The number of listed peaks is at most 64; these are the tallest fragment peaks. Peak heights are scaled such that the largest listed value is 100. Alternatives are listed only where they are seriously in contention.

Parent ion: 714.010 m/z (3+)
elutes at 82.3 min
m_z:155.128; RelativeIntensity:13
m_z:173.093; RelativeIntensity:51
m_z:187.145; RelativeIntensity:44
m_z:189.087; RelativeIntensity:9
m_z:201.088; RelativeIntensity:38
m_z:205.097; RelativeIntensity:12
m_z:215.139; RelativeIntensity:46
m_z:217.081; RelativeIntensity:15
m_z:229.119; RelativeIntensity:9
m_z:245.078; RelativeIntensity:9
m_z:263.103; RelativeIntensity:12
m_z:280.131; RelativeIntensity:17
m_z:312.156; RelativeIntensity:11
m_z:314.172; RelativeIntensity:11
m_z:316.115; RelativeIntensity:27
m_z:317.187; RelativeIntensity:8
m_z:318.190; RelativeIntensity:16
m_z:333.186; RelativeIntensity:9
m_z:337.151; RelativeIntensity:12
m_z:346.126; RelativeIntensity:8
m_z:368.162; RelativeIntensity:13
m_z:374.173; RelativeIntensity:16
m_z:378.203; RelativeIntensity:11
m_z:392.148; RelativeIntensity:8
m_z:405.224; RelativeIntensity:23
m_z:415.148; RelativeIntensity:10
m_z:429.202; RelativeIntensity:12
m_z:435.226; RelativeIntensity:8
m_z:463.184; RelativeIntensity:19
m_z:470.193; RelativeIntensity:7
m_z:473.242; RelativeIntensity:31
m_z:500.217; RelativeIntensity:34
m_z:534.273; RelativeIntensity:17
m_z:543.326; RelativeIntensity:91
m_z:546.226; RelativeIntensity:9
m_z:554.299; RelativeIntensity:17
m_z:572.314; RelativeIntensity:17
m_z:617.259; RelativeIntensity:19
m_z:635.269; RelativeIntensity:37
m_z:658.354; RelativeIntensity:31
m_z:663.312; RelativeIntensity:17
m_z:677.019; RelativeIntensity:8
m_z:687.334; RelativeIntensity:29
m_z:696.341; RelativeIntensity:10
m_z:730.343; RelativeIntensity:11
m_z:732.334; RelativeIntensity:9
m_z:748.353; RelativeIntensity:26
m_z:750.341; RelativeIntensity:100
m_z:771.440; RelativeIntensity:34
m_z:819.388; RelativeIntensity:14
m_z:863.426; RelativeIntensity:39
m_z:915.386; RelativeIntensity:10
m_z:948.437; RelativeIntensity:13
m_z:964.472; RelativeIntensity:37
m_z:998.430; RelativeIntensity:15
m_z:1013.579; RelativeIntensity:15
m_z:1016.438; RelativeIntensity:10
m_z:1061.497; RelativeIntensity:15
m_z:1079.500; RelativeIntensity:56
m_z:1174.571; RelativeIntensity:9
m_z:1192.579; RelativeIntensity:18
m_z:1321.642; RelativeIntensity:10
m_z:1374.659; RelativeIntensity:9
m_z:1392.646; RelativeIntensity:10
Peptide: TAFDEAIAELDTLSEESYK(+8.01)
P(correct): 0.99
Calculated mass: 2138.9987 Da
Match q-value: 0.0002
Source protein: 14-3-3 protein zeta/delta (YWHAZ, P63104)
Organism: Homo sapiens
Order not shown by the fragments: T1-A2, F3-A6
Marked peaks: 155.128: y1, 173.093: b2, 187.145: internal TL-28, 189.087: internal DT-28, 201.088: internal EA, 215.139: internal TL, 217.081: internal DT, 229.119: internal LD, 245.078: internal DE, 263.103: internal FD, 314.172: internal EAI, 316.115: internal DEA, 318.190: y2, 346.126: internal SEE, 392.148: internal FDE, 405.224: y3, 429.202: internal DEAI, 463.184: internal AFDE, 534.273: y4, 546.226: b5-18, 617.259: b6-18, 635.269: b6, 663.312: y5, 730.343: b7-18, 732.334: y6-18, 748.353: b7, 750.341: y6, 819.388: b8, 863.426: y7, 948.437: b9, 964.472: y8, 1061.497: b10, 1079.500: y9, 1174.571: y10-18, 1192.579: y10, 1321.642: y11, 1374.659: y12-18, 1392.646: y12

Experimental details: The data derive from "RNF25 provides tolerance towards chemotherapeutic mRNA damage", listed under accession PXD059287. The biological material was derived from Homo sapiens. Sample details: strain: HAP1; material: cells; dose: 5 µM; time: 4 hours; extract: diGly (ubiquitin remnant) peptide enrichment. Digest: trypsin. Tandem mass spectra were obtained on Q Exactive Plus by means of HCD fragmentation.